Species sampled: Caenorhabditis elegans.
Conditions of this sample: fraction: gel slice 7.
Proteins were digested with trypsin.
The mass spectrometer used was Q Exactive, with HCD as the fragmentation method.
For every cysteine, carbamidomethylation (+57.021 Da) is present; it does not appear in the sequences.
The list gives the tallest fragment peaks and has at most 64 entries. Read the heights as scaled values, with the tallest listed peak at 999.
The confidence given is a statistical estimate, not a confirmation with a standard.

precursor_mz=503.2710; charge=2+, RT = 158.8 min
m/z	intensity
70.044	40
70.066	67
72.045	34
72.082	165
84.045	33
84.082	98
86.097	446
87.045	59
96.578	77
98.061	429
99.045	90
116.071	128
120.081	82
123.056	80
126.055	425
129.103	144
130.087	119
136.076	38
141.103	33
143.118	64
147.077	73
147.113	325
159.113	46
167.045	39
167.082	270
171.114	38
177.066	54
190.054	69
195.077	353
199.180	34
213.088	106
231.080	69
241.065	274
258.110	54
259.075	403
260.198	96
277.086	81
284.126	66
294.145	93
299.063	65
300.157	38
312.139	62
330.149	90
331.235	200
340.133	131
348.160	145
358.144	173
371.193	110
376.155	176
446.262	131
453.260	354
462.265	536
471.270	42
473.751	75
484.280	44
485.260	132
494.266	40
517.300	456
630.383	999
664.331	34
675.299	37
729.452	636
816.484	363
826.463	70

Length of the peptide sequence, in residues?
A total of 8 residues.

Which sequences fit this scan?
(ac)-M(ox)SVLEQLK
Reliability: 0.90
Also possible: none in contention

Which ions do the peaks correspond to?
[(147.113, "y1"), (260.198, "y2"), (517.300, "y4"), (630.383, "y5"), (729.452, "y6"), (816.484, "y7"), (190.054, "b1"), (277.086, "b2"), (376.155, "b3"), (129.103, "y1-H2O"), (130.087, "y1-NH3"), (213.088, "b2-CH4SO"), (259.075, "b2-H2O"), (358.144, "b3-H2O"), (348.160, "a3"), (471.270, "p-CH4SO(2+)"), (494.266, "p-H2O(2+)"), (258.110, "int EQ"), (371.193, "int LEQ"), (484.280, "int LEQL"), (72.082, "immonium V"), (84.045, "immonium E-H2O"), (84.082, "immonium K-NH3"), (86.097, "immonium L/I")]

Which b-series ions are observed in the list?
b1, b2 and b3.